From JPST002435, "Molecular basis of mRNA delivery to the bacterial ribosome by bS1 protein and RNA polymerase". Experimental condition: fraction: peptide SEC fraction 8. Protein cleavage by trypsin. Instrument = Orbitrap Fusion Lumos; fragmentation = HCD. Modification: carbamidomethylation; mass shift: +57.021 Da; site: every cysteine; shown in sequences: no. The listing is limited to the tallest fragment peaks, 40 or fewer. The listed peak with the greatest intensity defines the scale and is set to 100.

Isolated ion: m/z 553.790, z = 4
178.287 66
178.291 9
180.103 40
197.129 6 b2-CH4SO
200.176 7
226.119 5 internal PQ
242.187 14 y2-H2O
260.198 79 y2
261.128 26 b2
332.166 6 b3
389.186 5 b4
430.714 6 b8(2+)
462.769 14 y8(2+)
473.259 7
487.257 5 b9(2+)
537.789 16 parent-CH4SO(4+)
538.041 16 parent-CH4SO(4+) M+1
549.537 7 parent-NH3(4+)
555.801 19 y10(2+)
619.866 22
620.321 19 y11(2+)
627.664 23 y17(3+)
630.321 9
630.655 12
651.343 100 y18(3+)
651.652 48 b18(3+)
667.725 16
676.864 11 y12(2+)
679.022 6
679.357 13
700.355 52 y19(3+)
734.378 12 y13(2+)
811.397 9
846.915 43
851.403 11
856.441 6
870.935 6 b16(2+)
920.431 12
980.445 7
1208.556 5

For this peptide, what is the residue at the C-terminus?
K, that is, lysine.

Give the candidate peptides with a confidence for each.
1. IM[+15.9949]AGIDKDIEGEARPQPDIK [0.99]